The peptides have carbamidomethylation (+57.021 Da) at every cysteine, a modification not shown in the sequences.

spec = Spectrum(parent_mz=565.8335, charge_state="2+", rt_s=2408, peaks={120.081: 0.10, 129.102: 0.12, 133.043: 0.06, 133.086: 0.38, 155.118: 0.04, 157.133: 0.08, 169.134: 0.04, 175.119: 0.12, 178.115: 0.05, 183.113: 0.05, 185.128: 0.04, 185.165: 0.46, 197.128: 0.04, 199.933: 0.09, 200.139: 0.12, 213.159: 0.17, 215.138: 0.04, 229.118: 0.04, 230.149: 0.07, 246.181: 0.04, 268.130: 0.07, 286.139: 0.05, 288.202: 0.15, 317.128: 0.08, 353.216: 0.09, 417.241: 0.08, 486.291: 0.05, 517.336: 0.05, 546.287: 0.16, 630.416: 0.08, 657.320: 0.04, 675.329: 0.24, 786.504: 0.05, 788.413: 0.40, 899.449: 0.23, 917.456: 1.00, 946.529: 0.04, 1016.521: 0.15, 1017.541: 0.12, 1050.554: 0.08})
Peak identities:
- a2, 157.133
- y6, 630.416
- immonium C(cam), 133.043
- y5, 517.336
- y8, 786.504
- y2, 246.181
- y9, 946.529
- b2, 185.128
First choice: LACGVIGITKV, probability 90%
Calculated mass: 1129.6529 Da | Backbone bonds with an ion: 5 of 10 | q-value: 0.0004 | From protein: Superoxide dismutase [Cu-Zn] (409398, A0A7M6UDS2) | Residues: 142-152 | Protein's organism: Apis mellifera | Observed mass: 1129.652 Da | Residues the ladder does not order: L1-A2, G4-V5, G7-T9, K10-V11

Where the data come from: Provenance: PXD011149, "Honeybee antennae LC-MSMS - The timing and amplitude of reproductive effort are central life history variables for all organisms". Taxon: Apis mellifera. Proteolysis was carried out with trypsin. Spectrometer: Q Exactive.